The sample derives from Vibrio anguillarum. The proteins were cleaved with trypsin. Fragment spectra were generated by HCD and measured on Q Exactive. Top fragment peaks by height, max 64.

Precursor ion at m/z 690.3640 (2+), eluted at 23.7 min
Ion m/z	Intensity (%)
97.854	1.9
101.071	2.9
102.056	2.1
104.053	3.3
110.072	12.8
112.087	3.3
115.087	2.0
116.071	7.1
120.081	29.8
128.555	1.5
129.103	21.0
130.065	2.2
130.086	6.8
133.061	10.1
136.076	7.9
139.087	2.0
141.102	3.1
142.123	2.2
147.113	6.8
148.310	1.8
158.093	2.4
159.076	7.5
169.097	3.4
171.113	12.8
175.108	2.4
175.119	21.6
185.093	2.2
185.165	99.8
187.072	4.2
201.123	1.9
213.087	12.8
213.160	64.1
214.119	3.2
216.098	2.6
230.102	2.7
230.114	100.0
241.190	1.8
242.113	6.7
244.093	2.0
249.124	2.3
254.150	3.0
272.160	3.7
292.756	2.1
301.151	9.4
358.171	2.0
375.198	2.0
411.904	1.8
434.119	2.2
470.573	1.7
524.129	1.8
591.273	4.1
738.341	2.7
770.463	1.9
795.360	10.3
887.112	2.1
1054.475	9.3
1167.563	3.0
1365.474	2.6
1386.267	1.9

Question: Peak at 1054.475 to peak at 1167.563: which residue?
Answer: Peak-to-peak difference 113.088; matches leucine or isoleucine (L/I), residue mass 113.084.

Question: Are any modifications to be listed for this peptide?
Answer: None.

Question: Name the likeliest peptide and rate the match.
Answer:
  LVIGTTGFSEAER	99%

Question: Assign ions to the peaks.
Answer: 175.12 [y1] | 375.20 [y3] | 591.27 [y5] | 738.34 [y6] | 795.36 [y7] | 1054.48 [y10] | 1167.56 [y11] | 213.16 [b2] | 158.09 [y1-NH3] | 358.17 [y3-NH3] | 185.17 [a2] | 159.08 [internal-GT] | 171.11 [internal-IG] | 254.15 [internal-IGT-H2O] | 272.16 [internal-IGT] | 102.06 [E immonium] | 112.09 [R-NH3 immonium] | 120.08 [F immonium]

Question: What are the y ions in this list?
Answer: y1, y3, y5, y6, y7, y10 and y11.

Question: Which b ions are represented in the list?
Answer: b2.